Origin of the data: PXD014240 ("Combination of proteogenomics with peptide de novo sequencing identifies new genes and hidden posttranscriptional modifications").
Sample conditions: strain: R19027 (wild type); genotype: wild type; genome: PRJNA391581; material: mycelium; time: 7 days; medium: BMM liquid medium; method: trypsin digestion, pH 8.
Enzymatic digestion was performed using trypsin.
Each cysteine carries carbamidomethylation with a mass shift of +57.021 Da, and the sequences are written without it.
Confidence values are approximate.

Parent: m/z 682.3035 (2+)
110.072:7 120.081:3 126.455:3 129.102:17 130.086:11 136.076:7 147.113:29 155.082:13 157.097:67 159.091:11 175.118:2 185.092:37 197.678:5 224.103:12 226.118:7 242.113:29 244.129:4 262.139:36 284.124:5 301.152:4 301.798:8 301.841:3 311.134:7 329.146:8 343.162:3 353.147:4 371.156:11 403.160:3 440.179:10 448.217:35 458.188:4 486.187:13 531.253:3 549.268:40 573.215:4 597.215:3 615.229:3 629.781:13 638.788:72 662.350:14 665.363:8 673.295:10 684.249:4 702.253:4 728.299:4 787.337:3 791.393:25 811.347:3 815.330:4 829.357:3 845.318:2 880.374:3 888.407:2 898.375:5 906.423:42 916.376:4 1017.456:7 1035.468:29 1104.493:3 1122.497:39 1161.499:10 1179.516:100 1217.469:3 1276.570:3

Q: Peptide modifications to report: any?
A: The answer is no.

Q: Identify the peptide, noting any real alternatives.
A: SPGSEDELTWDK - near certain

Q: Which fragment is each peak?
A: 129.102 y1-H2O, 130.086 y1-NH3, 147.113 y1, 155.082 int. PG, 157.097 a2, 159.091 imm. W, 185.092 b2, 224.103 b3-H2O, 242.113 b3, 244.129 y2-H2O, 262.139 y2, 301.152 a4, 311.134 b4-H2O, 329.146 b4, 371.156 int. PGSE, 403.160 int. TWD, 440.179 b5-H2O, 448.217 y3, 458.188 b5, 486.187 int. PGSED, 531.253 y4-H2O, 549.268 y4, 573.215 b6, 615.229 int. PGSEDE, 629.781 y11-H2O++, 638.788 y11++, 662.350 y5, 673.295 precursor-H2O++, 684.249 b7-H2O, 702.253 b7, 791.393 y6, 888.407 y7-H2O, 898.375 b9-H2O, 906.423 y7, 1017.456 y8-H2O, 1035.468 y8, 1104.493 y9-H2O, 1122.497 y9, 1161.499 y10-H2O, 1179.516 y10, 1276.570 y11